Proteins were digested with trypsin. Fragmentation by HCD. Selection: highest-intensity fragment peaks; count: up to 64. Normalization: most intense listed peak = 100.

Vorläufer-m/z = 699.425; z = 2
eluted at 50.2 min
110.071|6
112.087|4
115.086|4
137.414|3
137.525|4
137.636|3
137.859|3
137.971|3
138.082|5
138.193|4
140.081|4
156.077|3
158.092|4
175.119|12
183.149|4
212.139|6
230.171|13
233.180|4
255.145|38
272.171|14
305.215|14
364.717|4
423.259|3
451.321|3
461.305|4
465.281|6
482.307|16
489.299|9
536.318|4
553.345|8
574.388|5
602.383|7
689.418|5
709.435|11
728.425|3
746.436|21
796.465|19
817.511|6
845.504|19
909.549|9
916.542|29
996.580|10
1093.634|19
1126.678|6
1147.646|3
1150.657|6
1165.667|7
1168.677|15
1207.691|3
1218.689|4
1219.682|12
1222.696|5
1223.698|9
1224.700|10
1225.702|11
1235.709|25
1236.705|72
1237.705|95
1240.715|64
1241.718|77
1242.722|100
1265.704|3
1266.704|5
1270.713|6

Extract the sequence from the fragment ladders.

Precursor (2+) at m/z 699.425: neutral mass 1396.835 Da.

Beginning at water plus a proton (19.018), read the y ions from the C-terminus:
y1 175.119: +156.101 = R
y2 272.171: +97.052 = P
y4 482.307: +210.136 = a mass that would fit L/I + P
y5 553.345: +71.038 = A
y(n) 709.435: +156.090 = a mass that would fit R, or G + V
y(n) 796.465: +87.030 = S
y(n) 909.549: +113.084 = L/I
y(n) 996.580: +87.031 = S
MH+ - last y ion: 401.26 = P with the terminal +304.21

b series, N-terminal end first, starting from the mass of a proton (1.007):
b2 489.299: +488.292 = a mass that would fit P + S, after taking off the terminal +304.21
b3 602.383: +113.084 = L/I
b4 689.418: +87.035 = S
b5 746.436: +57.018 = G
b6 845.504: +99.068 = V
b7 916.542: +71.038 = A
b9 1126.678: +210.136 = a mass that would fit L/I + P
Interval from the last b ion to the full peptide (MH+ less H2O): 253.15 = a mass that would fit P + R

Combined: (+304.21)-PSLSGVA(210.136 Da)PR. These steps give only the mass of each gap. L is written for L/I.

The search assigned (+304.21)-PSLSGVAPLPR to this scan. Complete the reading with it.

PL accounts for the 210.136 gap (calc. 210.137).
Total: 1396.836 Da calculated, 1396.835 Da from the precursor.

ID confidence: firm
Fragment ions: 112.087 [immonium R-NH3], 158.092 [y1-NH3], 175.119 [y1], 255.145 [y2-NH3], 272.171 [y2], 305.215 [whole tag], 461.305 [a2], 465.281 [y4-NH3], 482.307 [y4], 489.299 [b2], 536.318 [y5-NH3], 553.345 [y5], 574.388 [a3], 602.383 [b3], 689.418 [b4], 709.435 [y7], 728.425 [b5-H2O], 746.436 [b5], 796.465 [y8], 817.511 [a6], 845.504 [b6], 909.549 [y9], 916.542 [b7], 996.580 [y10], 1126.678 [b9]